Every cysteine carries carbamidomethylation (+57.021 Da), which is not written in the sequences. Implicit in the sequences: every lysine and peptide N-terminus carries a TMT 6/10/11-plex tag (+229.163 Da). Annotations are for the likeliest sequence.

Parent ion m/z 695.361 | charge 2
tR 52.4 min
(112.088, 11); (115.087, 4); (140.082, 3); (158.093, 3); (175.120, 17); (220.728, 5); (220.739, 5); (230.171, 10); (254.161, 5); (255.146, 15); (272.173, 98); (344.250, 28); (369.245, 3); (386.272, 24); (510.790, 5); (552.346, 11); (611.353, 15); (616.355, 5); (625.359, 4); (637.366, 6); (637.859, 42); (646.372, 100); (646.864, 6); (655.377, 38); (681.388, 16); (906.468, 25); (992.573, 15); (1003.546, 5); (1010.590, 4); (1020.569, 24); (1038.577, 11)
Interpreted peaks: y1 +R 175.120, y2 +P 272.173, y5 +PLE 611.353, b1 +R 386.272, y1-NH3 158.093, y2-H2O 254.161, y2-NH3 255.146, y8-H3PO4 906.468, b3-H3PO4 552.346, b4-H3PO4 681.388, b7-H3PO4 1020.569, b7-H3PO4++ 510.790, precursor-H3PO4++ 646.372, imm R-NH3 112.088, tag ion 230.171
First choice: RPS[Phospho]EPLEPR (99%)
PTMs: phosphorylation on S3; Formula: C54[13C]4H98N16[15N]O20P; Explained intensity: 67%; Bond coverage: 4 of 8; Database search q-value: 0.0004; Order not shown by the fragments: P2-E4, P5-E7

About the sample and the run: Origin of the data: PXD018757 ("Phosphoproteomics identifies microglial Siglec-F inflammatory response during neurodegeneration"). The biological material was derived from Mus musculus. Phosphoproteomics of mouse models of neurodegeneration (CK-p25, 5XFAD, Tau P301S) in hippocampus and cortex, compared with wild-type or control mice. TMT-multiplexed peptides were enriched for phosphotyrosine, MAPK/CDK substrate motifs or global phosphopeptides. Conditions of this sample: method: TMT labelled, phosphopeptide enrichment, LC-MS/MS. Proteins were cut into peptides with trypsin. Which fragmentation method? HCD.